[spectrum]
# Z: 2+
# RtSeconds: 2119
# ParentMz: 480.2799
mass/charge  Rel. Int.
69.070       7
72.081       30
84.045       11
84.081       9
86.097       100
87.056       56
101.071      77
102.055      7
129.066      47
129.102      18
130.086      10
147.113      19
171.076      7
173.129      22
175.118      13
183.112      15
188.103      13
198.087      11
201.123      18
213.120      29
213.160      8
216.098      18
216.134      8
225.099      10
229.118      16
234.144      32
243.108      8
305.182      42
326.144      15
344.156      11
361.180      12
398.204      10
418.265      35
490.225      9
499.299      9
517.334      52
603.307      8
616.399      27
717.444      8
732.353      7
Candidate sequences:
1. GANTVVIASK, confident
PTMs: none
Molecular formula: C41H74N12O14
Monoisotopic mass: 958.5447 Da
Precursor mass error: +0.5 ppm
Explained intensity: 83%
Order taken from the database: G1-A2
Peak assignments: immonium V = 72.081 | immonium K-NH3 = 84.081 | immonium L/I = 86.097 | immonium N = 87.056 | a2 = 101.071 | b2 = 129.066 | y1-H2O = 129.102 | y1-NH3 = 130.086 | y1 = 147.113 | internal TV-CO = 173.129 | internal TV-H2O = 183.112 | internal NT-CO = 188.103 | internal NT-H2O = 198.087 | internal TV = 201.123 | internal VI = 213.160 | internal NT = 216.098 | y2-H2O = 216.134 | b3-H2O = 225.099 | y2 = 234.144 | b3 = 243.108 | y3 = 305.182 | b4-H2O = 326.144 | b4 = 344.156 | y4 = 418.265 | y5 = 517.334 | y6 = 616.399 | y7 = 717.444
Probably mixed in: IDELEGER, 2+, precursor 480.74. Ions: y1 = 175.118 | b2 = 229.118 | y3 = 361.180 | y4 = 490.225 | y5 = 603.307 | y6 = 732.353

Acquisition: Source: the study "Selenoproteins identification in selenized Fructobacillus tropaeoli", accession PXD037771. The sample derives from Fructobacillus tropaeoli. Sample details: strain: CRL 2034; material: cell-free extract; medium: MRSf; time: 24 h growth; extract: size-exclusion chromatography selenium peak fraction, trypsin digest. Peptides were produced with trypsin as the protease. Instrument used: Q Exactive HF. Fragmentation used: HCD.